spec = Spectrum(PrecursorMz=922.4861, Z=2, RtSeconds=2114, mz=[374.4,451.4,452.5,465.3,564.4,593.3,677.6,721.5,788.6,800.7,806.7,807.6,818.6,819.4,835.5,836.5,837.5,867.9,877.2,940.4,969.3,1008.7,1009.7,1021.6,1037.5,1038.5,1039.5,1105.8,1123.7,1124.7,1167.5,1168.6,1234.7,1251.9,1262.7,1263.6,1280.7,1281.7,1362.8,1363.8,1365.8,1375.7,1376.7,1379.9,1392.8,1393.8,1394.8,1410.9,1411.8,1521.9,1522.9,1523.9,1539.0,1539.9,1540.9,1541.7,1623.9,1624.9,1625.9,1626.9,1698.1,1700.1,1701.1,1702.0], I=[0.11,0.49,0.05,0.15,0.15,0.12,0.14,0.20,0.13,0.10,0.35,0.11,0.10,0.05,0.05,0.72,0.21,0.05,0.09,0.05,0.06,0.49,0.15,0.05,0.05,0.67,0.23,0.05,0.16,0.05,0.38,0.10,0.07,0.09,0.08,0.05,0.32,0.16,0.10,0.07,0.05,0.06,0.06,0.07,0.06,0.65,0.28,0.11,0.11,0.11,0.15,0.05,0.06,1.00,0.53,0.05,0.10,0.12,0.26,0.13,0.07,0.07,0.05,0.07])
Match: [+304.2054]-C[+57.0215]QQDSDELLK[+304.2054] (near certain)
Mods: an iTRAQ 8-plex tag on the N-terminus, carbamidomethylation on C1 and an iTRAQ 8-plex tag on K10
Elemental formula: C63[13C]14H130N20[15N]2O27S
Calculated mass: 1842.9607 Da
Precursor error: -1.6 ppm
Share of listed intensity explained: 66%
Source protein: Ubiquitin-like modifier activating enzyme 6 (Uba6, A0ABK0LTY5)
Position in protein: 611-620
Observed mass: 1842.958 Da
Order taken from the database: S5-D6
Identified fragments:
  451.4 y1+
  452.5 y1+ M+1
  465.3 b1+
  564.4 y2+
  593.3 b2+
  677.6 y3+
  721.5 b3+
  788.6 y4-H2O+
  806.7 y4+
  807.6 y4+ M+1
  818.6 b4-H2O+
  836.5 b4+
  837.5 b4+ M+1
  1008.7 y6+
  1009.7 y6+ M+1
  1021.6 b6-NH3+
  1038.5 b6+
  1039.5 b6+ M+1
  1105.8 y7-H2O+
  1123.7 y7+
  1124.7 y7+ M+1
  1167.5 b7+
  1168.6 b7+ M+1
  1234.7 y8-NH3+
  1251.9 y8+
  1262.7 b8-H2O+
  1280.7 b8+
  1281.7 b8+ M+1
  1362.8 y9-NH3+
  1363.8 y9-NH3+ M+1
  1365.8 a9+
  1375.7 b9-H2O+
  1376.7 b9-NH3+
  1379.9 y9+
  1393.8 b9+
  1394.8 b9+ M+1

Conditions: Origin (species): Rattus rattus. The sample: material: INS-1E insulinoma cells; strain: INS-1E. Cleavage enzyme: trypsin. Instrument used: LTQ Orbitrap Velos. Fragmentation used: CID. Fragment tolerance: 0.5 m/z.